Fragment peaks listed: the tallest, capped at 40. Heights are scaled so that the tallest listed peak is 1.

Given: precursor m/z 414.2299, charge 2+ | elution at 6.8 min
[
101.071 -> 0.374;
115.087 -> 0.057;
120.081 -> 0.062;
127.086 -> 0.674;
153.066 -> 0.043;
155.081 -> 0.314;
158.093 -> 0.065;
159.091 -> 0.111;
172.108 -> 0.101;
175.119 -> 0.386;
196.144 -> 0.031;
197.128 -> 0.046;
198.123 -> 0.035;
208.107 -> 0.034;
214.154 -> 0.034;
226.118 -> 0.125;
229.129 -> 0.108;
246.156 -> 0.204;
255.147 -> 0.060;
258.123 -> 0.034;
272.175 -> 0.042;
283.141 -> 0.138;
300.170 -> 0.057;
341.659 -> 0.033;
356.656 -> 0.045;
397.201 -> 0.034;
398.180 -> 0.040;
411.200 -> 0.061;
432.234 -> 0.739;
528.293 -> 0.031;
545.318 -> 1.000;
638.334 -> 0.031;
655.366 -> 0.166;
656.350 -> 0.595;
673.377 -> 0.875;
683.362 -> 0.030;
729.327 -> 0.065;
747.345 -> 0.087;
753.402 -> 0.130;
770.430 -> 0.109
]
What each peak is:
  545.318 y4
  673.377 y5
  432.234 y3
  127.086 a2
  656.350 y5-NH3
  175.119 y1
  101.071 imm Q
  155.081 b2
  246.156 y2
  283.141 b3
  753.402 y6-NH3
  226.118 int. PQ
  159.091 imm W
  770.430 y6
  229.129 y2-NH3
  158.093 y1-NH3
  255.147 a3
  300.170 int. LW
  272.175 int. LW-CO
  198.123 int. PQ-CO
  258.123 int. WA
  528.293 y4-NH3
Sequence: GPQLWAR (99%)
Modifications: none; Share of listed intensity explained: 86%; Backbone bonds with an ion: 6 of 6; Residues whose order the peaks leave open: none

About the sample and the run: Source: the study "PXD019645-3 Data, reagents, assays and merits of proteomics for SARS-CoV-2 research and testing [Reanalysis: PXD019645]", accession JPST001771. The study provides deep proteomes of cell line models used in SARS-CoV-2 research (Calu-3, Caco-2, ACE2-transfected A549, Vero E6) and follows proteome changes upon SARS-CoV-2 infection of Vero E6 cells. It also builds spectral libraries for DIA and PRM assays of viral proteins. Digest: trypsin. Acquired on Orbitrap Fusion Lumos.